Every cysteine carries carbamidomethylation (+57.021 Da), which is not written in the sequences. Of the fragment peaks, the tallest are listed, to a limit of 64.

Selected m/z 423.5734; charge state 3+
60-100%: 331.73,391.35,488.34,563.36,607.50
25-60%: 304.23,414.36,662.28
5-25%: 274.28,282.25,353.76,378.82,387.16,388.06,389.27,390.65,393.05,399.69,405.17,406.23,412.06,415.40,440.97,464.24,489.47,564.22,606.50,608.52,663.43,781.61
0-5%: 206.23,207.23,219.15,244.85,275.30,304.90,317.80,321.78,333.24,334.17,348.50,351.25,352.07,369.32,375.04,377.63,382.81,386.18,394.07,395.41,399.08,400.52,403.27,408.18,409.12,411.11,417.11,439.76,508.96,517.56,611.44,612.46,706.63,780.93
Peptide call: HDPNVVLVDVR[Label:13C(6)]
Estimated probability: 0.90
Mods: a heavy SILAC label on R11
Formula: C49[13C]6H91N17O17
Monoisotopic mass: 1267.6980 Da
Share of listed intensity explained: 47%
Backbone bonds with an ion: 5 of 10
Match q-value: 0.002
Protein: Thiosulfate:glutathione sulfurtransferase (RDL1, Q12305)
Organism: Saccharomyces cerevisiae
Peak assignments:
282.25	b5^2+
304.23	y5^2+
331.73	b6^2+
353.76	y6^2+
388.06	b7^2+
464.24	b4
508.96	y9^2+
563.36	b5
564.22	b5 isotope
607.50	y5
608.52	y5 isotope
662.28	b6
663.43	b6 isotope
706.63	y6

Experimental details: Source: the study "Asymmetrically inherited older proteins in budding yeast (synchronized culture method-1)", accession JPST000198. In terms of species, the sample is from Saccharomyces cerevisiae. Sample conditions: material: mother cells; treatment: alpha-factor synchronization; time: one cell cycle after G1 release; fraction: fraction 6. The digestion used trypsin. Recorded on LTQ Orbitrap. MS2 resolution: low (0.5 m/z tolerance).